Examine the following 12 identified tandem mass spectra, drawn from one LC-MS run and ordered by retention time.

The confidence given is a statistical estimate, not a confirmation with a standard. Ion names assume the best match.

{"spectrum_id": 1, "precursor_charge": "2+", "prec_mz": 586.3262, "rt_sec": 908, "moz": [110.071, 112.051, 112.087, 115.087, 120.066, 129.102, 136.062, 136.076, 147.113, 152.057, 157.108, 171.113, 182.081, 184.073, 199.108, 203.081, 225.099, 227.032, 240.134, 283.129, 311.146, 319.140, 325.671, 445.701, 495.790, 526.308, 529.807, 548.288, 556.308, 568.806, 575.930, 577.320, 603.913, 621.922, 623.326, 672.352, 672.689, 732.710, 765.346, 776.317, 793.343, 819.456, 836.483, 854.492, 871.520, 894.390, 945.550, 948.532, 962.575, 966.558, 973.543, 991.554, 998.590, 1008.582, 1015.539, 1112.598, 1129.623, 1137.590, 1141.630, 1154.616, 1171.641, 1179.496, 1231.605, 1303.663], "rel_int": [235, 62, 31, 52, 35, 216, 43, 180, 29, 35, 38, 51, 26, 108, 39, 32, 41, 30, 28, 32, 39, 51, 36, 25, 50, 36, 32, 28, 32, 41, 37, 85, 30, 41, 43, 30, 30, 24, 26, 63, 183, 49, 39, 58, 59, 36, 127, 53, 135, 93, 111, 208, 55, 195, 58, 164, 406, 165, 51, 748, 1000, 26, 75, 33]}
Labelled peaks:
* 182.08 = y(1)
* 319.14 = y(2)
* 1015.54 = y(8)
* 495.79 = b(8)++
* 836.48 = b(7)-NH3
* 973.54 = b(8)-NH3
* 577.32 = p-H2O++
* 1171.64 = p
* 110.07 = imm(H)
* 112.09 = imm(R-NH3)
* 136.08 = imm(Y)
Top hit: RRSRPLSHY
Confidence in the match: good
Modified residues: none | Explained intensity: 30% | Backbone bonds with an ion: 3 of 8 | Order taken from the database: R2-S7

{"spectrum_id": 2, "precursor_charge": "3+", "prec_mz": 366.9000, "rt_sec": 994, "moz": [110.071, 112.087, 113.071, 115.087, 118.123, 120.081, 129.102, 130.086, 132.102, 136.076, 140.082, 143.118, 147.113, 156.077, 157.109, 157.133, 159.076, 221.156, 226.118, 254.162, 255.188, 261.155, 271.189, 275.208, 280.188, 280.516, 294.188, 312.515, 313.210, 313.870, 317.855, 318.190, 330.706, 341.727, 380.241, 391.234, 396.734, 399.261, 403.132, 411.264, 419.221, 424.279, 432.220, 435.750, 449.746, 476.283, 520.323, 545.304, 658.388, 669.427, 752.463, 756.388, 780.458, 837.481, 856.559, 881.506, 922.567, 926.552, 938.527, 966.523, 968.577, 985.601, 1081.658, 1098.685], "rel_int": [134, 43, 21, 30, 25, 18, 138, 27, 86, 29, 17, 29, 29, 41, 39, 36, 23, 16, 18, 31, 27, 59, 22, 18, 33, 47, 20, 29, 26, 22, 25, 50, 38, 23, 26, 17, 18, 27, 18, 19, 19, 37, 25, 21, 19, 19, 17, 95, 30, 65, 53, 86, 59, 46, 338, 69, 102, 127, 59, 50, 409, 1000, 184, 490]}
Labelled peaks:
* 132.10 = y(1)
* 545.30 = y(4)
* 658.39 = y(5)
* 313.21 = b(2)
* 157.11 = b(2)++
* 221.16 = b(3)++
* 341.73 = b(5)++
* 424.28 = b(3)-NH3
* 411.26 = b(6)-NH3++
* 1098.69 = p
* 112.09 = imm(R-NH3)
Top hit: RRKLQREL
Confidence in the match: good
Modified residues: none | Explained intensity: 19% | Backbone bonds with an ion: 5 of 7 | Order taken from the database: R6-E7

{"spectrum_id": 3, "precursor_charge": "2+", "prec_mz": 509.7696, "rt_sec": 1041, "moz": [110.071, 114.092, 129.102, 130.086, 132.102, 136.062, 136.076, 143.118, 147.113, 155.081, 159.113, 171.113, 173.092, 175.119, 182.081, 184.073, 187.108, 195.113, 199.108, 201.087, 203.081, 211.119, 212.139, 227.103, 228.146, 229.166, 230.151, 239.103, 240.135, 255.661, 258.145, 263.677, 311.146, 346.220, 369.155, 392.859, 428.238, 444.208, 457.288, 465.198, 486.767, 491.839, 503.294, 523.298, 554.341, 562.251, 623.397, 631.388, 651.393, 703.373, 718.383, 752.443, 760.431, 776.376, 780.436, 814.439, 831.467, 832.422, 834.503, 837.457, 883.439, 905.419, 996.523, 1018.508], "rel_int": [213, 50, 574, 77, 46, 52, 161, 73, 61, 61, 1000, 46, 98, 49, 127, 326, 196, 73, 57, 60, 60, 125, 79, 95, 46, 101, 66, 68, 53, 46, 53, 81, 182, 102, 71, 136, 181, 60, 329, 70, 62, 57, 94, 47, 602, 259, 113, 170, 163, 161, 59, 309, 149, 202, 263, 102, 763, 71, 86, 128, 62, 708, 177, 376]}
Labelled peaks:
* 182.08 = y(1)
* 239.10 = y(2)
* 465.20 = y(4)
* 562.25 = y(5)
* 228.15 = b(2)
* 457.29 = b(4)
* 554.34 = b(5)
* 651.39 = b(6)
* 780.44 = b(7)
* 837.46 = b(8)
* 211.12 = b(2)-NH3
* 623.40 = a(6)
* 752.44 = a(7)
* 136.08 = imm(Y)
Top hit: ARTKPPEGY
Confidence in the match: firm
Modified residues: none | Explained intensity: 26% | Backbone bonds with an ion: 6 of 8 | Order taken from the database: A1-R2, T3-K4

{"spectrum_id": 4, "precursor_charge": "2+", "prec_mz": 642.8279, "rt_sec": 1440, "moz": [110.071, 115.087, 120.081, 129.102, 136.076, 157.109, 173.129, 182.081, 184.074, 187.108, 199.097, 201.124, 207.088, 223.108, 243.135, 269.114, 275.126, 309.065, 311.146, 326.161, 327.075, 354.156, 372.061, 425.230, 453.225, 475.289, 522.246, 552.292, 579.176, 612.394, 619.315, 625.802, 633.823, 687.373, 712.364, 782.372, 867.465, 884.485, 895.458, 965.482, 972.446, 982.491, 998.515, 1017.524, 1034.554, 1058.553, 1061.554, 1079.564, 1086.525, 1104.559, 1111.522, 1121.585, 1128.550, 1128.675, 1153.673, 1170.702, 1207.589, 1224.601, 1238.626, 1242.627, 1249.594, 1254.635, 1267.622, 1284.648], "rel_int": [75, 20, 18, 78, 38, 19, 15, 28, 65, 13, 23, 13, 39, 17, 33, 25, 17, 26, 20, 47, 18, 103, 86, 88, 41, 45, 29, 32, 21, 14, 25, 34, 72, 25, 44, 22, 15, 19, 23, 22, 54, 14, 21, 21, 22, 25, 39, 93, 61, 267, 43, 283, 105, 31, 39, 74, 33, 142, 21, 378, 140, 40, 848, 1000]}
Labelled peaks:
* 182.08 = y(1)
* 269.11 = y(2)
* 712.36 = y(6)
* 972.45 = y(8)
* 1128.55 = y(9)
* 552.29 = b(9)++
* 1111.52 = y(9)-NH3
* 633.82 = p-H2O++
* 1284.65 = p
* 136.08 = imm(Y)
Top hit: RRMERSLSSY
Confidence in the match: good
Modified residues: none | Explained intensity: 28% | Backbone bonds with an ion: 5 of 9 | Order taken from the database: M3-E4, R5-S8

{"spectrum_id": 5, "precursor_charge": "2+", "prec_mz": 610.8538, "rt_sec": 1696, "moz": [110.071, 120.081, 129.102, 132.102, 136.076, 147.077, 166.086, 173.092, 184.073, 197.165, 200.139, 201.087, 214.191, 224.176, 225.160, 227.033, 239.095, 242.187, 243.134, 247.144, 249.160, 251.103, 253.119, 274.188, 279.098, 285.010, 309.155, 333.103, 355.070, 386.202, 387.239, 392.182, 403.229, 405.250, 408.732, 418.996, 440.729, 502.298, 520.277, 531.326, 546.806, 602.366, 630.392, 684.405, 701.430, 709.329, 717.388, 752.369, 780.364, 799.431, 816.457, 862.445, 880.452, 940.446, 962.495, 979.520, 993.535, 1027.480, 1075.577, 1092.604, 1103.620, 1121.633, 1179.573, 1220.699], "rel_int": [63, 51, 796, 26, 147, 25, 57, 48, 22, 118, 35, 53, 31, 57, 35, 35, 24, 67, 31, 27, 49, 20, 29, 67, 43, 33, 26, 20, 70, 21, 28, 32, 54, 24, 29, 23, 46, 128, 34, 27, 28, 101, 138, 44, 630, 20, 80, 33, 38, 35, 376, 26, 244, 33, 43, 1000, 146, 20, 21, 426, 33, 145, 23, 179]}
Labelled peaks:
* 274.19 = y(2)
* 403.23 = y(3)
* 502.30 = y(4)
* 630.39 = y(5)
* 701.43 = y(6)
* 816.46 = y(7)
* 408.73 = y(7)++
* 979.52 = y(8)
* 1092.60 = y(9)
* 546.81 = y(9)++
* 242.19 = b(2)
* 405.25 = b(3)
* 520.28 = b(4)
* 1103.62 = b(9)
* 386.20 = y(3)-NH3
* 684.41 = y(6)-NH3
* 799.43 = y(7)-NH3
* 962.50 = y(8)-NH3
* 1075.58 = y(9)-NH3
* 224.18 = b(2)-H2O
* 225.16 = b(2)-NH3
* 387.24 = b(3)-H2O
* 214.19 = a(2)
* 1220.70 = p
* 200.14 = internal AK
* 251.10 = internal YD-CO
* 279.10 = internal YD
* 392.18 = internal LYD
* 136.08 = imm(Y)
Top hit: KLYDAKVERV
Confidence in the match: firm
Modified residues: none | Explained intensity: 59% | Backbone bonds with an ion: 9 of 9 | Order taken from the database: none

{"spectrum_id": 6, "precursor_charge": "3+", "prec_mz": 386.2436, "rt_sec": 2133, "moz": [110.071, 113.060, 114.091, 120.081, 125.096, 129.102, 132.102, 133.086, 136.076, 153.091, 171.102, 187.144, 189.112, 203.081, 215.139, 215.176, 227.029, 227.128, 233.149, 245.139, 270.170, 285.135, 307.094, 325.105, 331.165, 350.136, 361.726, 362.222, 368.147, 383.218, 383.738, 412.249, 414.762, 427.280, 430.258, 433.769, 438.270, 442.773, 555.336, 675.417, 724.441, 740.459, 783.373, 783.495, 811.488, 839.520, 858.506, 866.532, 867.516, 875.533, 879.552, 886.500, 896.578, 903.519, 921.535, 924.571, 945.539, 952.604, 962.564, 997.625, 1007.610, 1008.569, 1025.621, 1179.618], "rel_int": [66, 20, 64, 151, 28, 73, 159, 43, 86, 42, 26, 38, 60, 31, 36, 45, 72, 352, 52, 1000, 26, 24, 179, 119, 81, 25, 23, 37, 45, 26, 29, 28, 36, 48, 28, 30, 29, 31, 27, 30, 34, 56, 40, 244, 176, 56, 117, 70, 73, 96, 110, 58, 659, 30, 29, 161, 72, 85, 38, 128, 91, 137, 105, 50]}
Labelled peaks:
* 132.10 = y(1)
* 233.15 = y(2)
* 555.34 = b(4)
* 740.46 = b(6)
* 811.49 = b(7)
* 924.57 = b(8)
* 1025.62 = b(9)
* 114.09 = y(1)-H2O
* 215.14 = y(2)-H2O
* 361.73 = b(6)-H2O++
* 1007.61 = b(9)-H2O
* 783.50 = a(7)
* 896.58 = a(8)
* 997.63 = a(9)
Top hit: RRIEKGALTL
Confidence in the match: firm
Modified residues: none | Explained intensity: 33% | Backbone bonds with an ion: 5 of 9 | Order taken from the database: R1-E4, K5-G6

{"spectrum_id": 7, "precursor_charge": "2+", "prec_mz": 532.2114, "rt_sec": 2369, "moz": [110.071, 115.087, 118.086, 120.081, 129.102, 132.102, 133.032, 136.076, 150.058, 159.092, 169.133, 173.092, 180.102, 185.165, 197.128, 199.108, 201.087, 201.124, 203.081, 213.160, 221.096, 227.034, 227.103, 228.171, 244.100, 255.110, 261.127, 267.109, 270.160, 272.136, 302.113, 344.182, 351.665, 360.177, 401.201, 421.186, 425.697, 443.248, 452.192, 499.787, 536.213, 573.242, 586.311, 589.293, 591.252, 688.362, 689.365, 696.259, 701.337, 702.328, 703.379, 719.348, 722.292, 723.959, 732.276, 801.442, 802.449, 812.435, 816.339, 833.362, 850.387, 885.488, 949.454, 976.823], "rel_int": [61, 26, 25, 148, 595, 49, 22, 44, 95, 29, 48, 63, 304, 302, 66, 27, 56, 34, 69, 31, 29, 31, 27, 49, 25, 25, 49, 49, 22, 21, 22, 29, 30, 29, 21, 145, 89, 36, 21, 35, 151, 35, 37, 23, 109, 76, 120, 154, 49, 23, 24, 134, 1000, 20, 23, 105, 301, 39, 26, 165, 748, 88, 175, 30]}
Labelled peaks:
* 150.06 = y(1)
* 221.10 = y(2)
* 267.11 = b(2)
* 452.19 = b(5)
* 696.26 = b(7)
* 110.07 = imm(H)
* 120.08 = imm(F)
Top hit: HEAGGEDFAM
Confidence in the match: good
Modified residues: none | Explained intensity: 9% | Backbone bonds with an ion: 5 of 9 | Order taken from the database: H1-E2, A3-G5, E6-D7

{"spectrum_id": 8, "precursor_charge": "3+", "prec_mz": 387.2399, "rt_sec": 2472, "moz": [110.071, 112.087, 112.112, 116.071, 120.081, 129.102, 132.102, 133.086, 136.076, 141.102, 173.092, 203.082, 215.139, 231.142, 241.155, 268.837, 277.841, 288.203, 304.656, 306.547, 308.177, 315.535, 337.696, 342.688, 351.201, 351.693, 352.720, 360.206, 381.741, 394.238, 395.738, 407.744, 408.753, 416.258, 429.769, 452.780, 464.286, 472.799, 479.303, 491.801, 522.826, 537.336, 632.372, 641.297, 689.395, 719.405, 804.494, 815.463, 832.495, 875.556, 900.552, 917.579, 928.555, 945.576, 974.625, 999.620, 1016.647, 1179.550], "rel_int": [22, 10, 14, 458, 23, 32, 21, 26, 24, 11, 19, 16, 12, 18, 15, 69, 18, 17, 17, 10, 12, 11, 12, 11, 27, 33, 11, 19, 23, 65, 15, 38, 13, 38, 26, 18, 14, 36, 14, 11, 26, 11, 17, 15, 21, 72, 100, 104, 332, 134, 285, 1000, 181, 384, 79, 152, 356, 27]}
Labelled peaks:
* 116.07 = y(1)
* 215.14 = y(2)
* 632.37 = b(4)
* 719.41 = b(5)
* 360.21 = b(5)++
* 832.50 = b(6)
* 945.58 = b(7)
* 522.83 = b(8)++
* 308.18 = b(4)-NH3++
* 351.20 = b(5)-H2O++
* 351.69 = b(5)-NH3++
* 815.46 = b(6)-NH3
* 407.74 = b(6)-H2O++
* 928.56 = b(7)-NH3
* 464.29 = b(7)-H2O++
* 804.49 = a(6)
* 917.58 = a(7)
* 112.09 = imm(R-NH3)
* 136.08 = imm(Y)
Top hit: RRYRSLLVP
Confidence in the match: firm
Modified residues: none | Explained intensity: 62% | Backbone bonds with an ion: 5 of 8 | Order taken from the database: R1-R4

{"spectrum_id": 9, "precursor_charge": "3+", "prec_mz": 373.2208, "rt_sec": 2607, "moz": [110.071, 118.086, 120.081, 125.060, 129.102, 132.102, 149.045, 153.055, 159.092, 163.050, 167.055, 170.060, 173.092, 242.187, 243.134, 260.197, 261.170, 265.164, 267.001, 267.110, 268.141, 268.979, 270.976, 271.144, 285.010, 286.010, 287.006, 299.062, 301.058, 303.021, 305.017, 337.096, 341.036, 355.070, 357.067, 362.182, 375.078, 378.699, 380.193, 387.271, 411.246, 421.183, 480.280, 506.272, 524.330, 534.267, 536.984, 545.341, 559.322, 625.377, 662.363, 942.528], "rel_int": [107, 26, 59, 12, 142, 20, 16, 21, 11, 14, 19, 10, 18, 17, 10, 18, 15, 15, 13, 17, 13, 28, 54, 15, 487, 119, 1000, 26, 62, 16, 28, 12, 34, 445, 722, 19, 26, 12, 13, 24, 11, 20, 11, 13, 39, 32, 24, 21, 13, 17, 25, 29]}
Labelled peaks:
* 132.10 = y(1)
* 387.27 = y(3)
* 524.33 = y(4)
* 625.38 = y(5)
* 267.11 = b(2)
* 380.19 = b(3)
* 362.18 = b(3)-H2O
* 110.07 = imm(H)
Top hit: HELLTHVRL
Confidence in the match: good
Modified residues: none | Explained intensity: 6% | Backbone bonds with an ion: 6 of 8 | Order taken from the database: H1-E2, V7-R8

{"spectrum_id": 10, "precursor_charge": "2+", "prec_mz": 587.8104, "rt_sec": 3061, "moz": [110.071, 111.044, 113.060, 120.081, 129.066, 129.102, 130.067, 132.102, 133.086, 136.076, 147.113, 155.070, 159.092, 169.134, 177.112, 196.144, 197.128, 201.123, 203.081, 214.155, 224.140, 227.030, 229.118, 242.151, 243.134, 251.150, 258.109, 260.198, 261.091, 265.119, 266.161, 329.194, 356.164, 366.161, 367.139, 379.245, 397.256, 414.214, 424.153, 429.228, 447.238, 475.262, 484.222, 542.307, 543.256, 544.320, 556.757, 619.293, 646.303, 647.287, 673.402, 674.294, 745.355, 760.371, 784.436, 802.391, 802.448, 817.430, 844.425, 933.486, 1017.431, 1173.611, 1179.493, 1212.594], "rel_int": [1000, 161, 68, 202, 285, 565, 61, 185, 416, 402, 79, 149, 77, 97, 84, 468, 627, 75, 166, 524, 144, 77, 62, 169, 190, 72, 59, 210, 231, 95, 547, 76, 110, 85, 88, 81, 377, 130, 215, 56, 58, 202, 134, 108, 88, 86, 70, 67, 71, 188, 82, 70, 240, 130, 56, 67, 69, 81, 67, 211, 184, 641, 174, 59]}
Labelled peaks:
* 132.10 = y(1)
* 745.36 = b(6)
* 844.43 = b(7)
* 242.15 = y(2)-H2O
* 243.13 = y(2)-NH3
Top hit: KEVMQEVAQL
Confidence in the match: good
Modified residues: none | Explained intensity: 7% | Backbone bonds with an ion: 3 of 9 | Order taken from the database: K1-E6, A8-Q9

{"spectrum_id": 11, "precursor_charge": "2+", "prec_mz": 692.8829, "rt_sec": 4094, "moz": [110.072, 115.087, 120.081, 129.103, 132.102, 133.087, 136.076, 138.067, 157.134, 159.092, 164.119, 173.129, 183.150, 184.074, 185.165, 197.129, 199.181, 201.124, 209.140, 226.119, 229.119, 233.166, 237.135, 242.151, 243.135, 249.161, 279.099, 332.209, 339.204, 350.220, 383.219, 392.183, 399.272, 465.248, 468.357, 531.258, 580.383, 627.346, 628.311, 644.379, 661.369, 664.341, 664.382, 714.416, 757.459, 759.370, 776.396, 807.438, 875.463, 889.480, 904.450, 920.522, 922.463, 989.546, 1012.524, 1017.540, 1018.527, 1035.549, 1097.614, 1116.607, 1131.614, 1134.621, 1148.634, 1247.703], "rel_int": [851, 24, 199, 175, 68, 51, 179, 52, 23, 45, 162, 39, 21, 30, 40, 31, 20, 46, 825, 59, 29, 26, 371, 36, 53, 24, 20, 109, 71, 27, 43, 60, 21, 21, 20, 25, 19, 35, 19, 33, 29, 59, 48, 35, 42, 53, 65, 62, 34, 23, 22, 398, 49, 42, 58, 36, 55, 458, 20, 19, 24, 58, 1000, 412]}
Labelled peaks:
* 132.10 = y(1)
* 644.38 = y(5)
* 757.46 = y(6)
* 920.52 = y(7)
* 1035.55 = y(8)
* 1148.63 = y(9)
* 1247.70 = y(10)
* 237.14 = b(2)
* 350.22 = b(3)
* 465.25 = b(4)
* 628.31 = b(5)
* 1012.52 = b(8)
* 242.15 = y(2)-H2O
* 243.14 = y(2)-NH3
* 1017.54 = y(8)-H2O
* 1018.53 = y(8)-NH3
* 1131.61 = y(9)-NH3
* 332.21 = b(3)-H2O
* 209.14 = a(2)
* 201.12 = internal ID-CO
* 229.12 = internal ID
* 279.10 = internal DY
* 392.18 = internal IDY
* 110.07 = imm(H)
* 136.08 = imm(Y)
Top hit: HVIDYIRDLQL
Confidence in the match: firm
Modified residues: none | Explained intensity: 74% | Backbone bonds with an ion: 8 of 10 | Order taken from the database: R7-D8, L9-Q10

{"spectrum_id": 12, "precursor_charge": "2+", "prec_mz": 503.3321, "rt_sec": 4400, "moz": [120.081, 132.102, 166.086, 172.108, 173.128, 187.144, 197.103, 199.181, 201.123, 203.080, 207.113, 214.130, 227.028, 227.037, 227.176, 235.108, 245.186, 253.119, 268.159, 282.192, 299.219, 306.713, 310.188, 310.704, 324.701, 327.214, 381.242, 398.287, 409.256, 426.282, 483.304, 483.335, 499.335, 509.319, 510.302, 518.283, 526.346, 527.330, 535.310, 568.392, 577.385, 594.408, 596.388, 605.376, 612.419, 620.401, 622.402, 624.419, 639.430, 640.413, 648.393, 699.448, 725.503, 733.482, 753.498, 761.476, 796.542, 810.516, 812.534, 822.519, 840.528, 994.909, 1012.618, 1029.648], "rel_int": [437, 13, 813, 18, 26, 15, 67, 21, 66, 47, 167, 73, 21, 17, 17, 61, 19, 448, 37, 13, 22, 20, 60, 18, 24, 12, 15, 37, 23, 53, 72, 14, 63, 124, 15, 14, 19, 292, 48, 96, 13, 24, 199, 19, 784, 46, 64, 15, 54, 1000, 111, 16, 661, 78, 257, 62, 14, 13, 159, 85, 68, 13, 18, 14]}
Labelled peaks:
* 132.10 = y(1)
* 245.19 = y(2)
* 214.13 = b(2)
* 535.31 = b(5)
* 268.16 = b(5)++
* 648.39 = b(6)
* 324.70 = b(6)++
* 761.48 = b(7)
* 381.24 = b(7)++
* 227.18 = y(2)-H2O
* 197.10 = b(2)-NH3
* 518.28 = b(5)-NH3
* 620.40 = a(6)
* 733.48 = a(7)
Top hit: GRHLALLLL
Confidence in the match: good
Modified residues: none | Explained intensity: 9% | Backbone bonds with an ion: 5 of 8 | Order taken from the database: G1-R2, H3-A5
Likely co-fragmented peptide: GRIVTLISF, charge 2, m/z 503.31; its peaks: y(1) 166.09, y(2) 253.12, b(3) 327.21, b(4) 426.28, b(5) 527.33, b(6) 640.41, b(7) 753.50, b(8) 840.53

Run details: Sample origin: Homo sapiens. Conditions of this sample: material: lung tumor tissue; clinical group: non-small cell lung carcinoma; extract: MHC class I immunoprecipitation (W6/32), eluted peptides. Digestion protocol: none (no protease). Acquisition was done on orbitrap.